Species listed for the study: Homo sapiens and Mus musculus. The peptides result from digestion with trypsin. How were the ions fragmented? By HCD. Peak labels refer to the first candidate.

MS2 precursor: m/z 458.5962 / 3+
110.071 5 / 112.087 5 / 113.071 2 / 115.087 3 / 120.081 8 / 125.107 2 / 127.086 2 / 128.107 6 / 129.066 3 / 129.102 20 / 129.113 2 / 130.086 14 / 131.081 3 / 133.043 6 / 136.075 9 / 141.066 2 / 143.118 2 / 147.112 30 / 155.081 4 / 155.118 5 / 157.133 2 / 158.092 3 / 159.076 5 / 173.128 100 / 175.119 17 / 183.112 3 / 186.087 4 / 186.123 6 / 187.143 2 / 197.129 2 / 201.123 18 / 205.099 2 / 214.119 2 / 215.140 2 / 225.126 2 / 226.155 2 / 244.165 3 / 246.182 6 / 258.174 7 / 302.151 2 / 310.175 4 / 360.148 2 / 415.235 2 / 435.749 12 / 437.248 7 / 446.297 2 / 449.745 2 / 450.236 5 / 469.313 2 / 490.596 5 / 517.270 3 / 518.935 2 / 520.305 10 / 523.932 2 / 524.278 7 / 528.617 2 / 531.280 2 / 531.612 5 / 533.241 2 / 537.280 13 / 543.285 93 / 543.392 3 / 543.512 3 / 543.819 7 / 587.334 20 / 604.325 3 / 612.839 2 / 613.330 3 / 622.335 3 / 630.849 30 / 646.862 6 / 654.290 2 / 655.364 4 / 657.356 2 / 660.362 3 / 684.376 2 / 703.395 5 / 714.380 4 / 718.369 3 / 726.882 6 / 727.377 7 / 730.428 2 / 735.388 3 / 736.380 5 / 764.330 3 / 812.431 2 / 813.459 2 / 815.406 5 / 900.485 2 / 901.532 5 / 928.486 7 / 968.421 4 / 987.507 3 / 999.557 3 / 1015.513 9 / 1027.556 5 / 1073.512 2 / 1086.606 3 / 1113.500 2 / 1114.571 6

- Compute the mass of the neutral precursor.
  By the relation M = (m/z − 1.00728) × 3, M is 1372.767 Da.

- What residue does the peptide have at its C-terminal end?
  Lysine, written K.

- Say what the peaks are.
  147.112 -> y1+ +K | 246.182 -> y2+ +V | 446.297 -> y4+ +SL | 543.819 -> y10++ | 587.334 -> y11++ +S | 630.849 -> y12++ +S | 201.123 -> b2+ +LS | 928.486 -> b9+ | 1015.513 -> b10+ +S | 129.102 -> y1-H2O+ | 130.086 -> y1-NH3+ | 215.140 -> y4-NH3++ | 622.335 -> y12-NH3++ | 183.112 -> b2-H2O+ | 173.128 -> a2+ | 900.485 -> a9+ | 360.148 -> internal SSGQ | 112.087 -> imm(R-NH3) | 129.113 -> imm(R)

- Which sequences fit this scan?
  #1 LSSGQAERVSLVK (confidence 0.99)

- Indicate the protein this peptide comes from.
  G protein-regulated inducer of neurite outgrowth 1 (Gprin1, Q3UNH4, Mus musculus), residues 376 to 388.